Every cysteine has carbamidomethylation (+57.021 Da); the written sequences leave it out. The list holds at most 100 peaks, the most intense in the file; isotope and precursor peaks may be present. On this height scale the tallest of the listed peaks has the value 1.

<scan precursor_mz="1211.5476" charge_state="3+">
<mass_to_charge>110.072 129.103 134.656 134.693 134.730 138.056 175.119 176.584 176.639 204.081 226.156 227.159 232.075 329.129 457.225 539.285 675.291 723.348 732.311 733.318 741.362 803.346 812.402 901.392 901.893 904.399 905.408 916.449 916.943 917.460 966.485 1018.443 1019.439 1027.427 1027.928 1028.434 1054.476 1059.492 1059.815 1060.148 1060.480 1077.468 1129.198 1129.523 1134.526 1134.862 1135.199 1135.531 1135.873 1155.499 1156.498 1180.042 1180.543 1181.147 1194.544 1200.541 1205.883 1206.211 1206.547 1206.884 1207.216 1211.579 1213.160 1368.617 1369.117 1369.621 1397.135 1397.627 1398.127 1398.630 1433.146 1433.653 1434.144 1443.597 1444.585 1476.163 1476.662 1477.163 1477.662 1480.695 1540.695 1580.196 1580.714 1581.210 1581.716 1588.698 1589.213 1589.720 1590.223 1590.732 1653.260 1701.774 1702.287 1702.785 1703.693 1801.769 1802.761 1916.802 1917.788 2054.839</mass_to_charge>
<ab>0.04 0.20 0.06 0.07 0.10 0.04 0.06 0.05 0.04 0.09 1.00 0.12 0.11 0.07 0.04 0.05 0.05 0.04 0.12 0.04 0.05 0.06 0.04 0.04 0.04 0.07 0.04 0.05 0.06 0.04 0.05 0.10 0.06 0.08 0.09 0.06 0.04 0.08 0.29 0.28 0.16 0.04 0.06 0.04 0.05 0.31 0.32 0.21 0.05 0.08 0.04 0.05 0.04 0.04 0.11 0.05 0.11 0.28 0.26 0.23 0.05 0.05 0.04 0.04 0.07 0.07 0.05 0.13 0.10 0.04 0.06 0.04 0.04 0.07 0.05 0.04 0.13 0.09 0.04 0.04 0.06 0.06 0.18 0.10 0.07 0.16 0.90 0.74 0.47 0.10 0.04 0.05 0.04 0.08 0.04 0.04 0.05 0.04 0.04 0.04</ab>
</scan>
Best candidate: CAPKPGASAGPSTAVQVHDVCVCQHNTAGPNCER (99%)
Mods: only the fixed ones
Monoisotopic mass: 3631.6137 Da
Share of listed intensity explained: 33%
Cleavages seen: 17 of 33
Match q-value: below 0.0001
Taxon: Homo sapiens
Order taken from the database: C1-A2, P5-A7, S8-A9, P11-V17, V20-V22, C23-Q24, P30-E33
What each peak is: prec-NH3^3+ 13C 1206.211, prec-NH3^3+ 13C2 1206.547, prec-NH3^3+ 13C3 1206.884, y30^2+ 1588.698, y27^2+ 13C 1476.662, y25^2+ 13C 1397.627, y6 732.311, prec-NH3^3+ 1205.883, b2 232.075, y9 1018.443, y25^2+ 13C2 1398.127, y27^2+ 13C2 1477.163, a2 204.081, y17^2+ 13C 1027.928, y17^2+ 1027.427, y10 1155.499, y8 904.399, y12 1443.597, y24^2+ 13C2 1369.621, b3 329.129, y24^2+ 13C 1369.117, b19^2+ 13C 916.943, y1 175.119, y9 13C 1019.439, y17^2+ 13C2 1028.434, y7 803.346, y30-NH3^2+ 1580.196, y32^3+ 1134.526, b19^2+ 916.449, y5 675.291, y15 13C 1802.761, y25^2+ 1397.135, y10 13C 1156.498, y27^2+ 1476.163, y25^2+ 13C3 1398.630, y16 1916.802, y15^2+ 13C 901.893, y15 1801.769, y6 13C 733.318, y24^2+ 1368.617, y27^2+ 13C3 1477.662, y8 13C 905.408, b4 457.225, H immonium 110.072, y15^2+ 901.392

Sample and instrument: Species sampled: Homo sapiens. The sample: material: integrin adhesion complexes from keratinocytes; time: 72 h culture; extract: DTBP-crosslinked integrin adhesion complex isolation, in-gel trypsin digestion. The digesting enzyme was trypsin. Mass spectrometer used: Q Exactive HF.